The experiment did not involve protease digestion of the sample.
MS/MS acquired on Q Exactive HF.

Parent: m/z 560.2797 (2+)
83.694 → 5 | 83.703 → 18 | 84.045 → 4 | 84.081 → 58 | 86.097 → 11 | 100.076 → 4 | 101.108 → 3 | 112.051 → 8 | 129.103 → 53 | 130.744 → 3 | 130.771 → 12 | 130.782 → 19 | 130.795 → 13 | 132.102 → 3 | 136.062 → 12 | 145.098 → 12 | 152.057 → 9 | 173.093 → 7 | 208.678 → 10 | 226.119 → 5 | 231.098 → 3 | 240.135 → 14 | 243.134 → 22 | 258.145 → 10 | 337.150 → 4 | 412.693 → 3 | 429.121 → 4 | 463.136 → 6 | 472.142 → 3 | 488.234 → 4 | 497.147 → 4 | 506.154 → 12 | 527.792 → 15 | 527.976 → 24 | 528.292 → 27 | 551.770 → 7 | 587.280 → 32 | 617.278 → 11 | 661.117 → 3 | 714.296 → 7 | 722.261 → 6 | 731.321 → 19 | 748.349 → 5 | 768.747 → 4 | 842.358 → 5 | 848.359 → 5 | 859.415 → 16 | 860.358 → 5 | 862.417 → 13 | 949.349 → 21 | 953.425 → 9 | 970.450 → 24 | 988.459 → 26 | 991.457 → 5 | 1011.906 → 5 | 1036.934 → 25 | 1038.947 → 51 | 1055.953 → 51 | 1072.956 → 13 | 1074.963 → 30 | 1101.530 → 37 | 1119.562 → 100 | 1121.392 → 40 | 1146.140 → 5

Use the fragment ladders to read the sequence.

The precursor has m/z 560.2797 and charge 2+, which gives a neutral mass of 1118.545 Da.

y ladder as read from the C-terminus, with water plus a proton (19.018) as the base:
y1 132.102: +113.084 = L/I
y 862.417: +730.315 = a gap that this step does not resolve
y 991.457: +129.040 = E
Last y ion to whole peptide (MH+): 128.10 = K

Here is the b series, read from the N-terminus and starting from a proton (1.007):
b2 258.145: +257.138 = a gap that may be E + K, or R + T (this step gives no order)
b4 488.234: +230.089 = a gap that may be E + T, or M + V (this step gives no order)
b5 617.278: +129.044 = E
b6 731.321: +114.043 = N
b7 859.415: +128.094 = K
b8 988.459: +129.044 = E
MH+ less water exceeds the last b ion by 113.08, corresponding to L/I

From these steps alone: KE[gap 230.089]ENKEL. Leu and Ile weigh the same, so both are written L.

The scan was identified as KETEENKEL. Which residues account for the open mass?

Gap 230.089 -> TE (230.090)
Total: 1118.546 Da calculated, 1118.545 Da from the precursor.

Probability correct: 0.99
Assigned peaks:
84.045 immonium E-H2O
84.081 immonium K-NH3
86.097 immonium L/I
101.108 a1
132.102 y1
240.135 b2-H2O
243.134 y2-H2O
258.145 b2
488.234 b4
551.770 prec-NH3++
617.278 b5
714.296 b6-NH3
731.321 b6
859.415 b7
862.417 y7
970.450 b8-H2O
988.459 b8
991.457 y8